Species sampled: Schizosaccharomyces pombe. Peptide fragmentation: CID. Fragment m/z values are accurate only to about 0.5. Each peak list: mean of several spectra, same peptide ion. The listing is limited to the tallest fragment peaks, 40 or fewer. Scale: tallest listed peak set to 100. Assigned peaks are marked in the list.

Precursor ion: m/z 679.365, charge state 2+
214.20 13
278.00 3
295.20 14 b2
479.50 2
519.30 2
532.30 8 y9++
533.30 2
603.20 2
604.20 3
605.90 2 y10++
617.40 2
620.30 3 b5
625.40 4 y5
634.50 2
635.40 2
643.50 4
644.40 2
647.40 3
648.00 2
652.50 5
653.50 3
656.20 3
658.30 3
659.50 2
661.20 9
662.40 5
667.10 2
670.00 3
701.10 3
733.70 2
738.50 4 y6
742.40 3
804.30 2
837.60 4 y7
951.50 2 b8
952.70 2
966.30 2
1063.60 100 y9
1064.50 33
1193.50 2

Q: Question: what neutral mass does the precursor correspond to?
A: 1356.715 Da, the result of (m/z minus 1.00728) times 2.

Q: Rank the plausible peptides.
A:
1. FM(+15.99)PEVIAFLFK	firm

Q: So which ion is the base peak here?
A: m/z 1063.60 is due to y9, that is, the last 9 residues (PEVIAFLFK), charge 1+.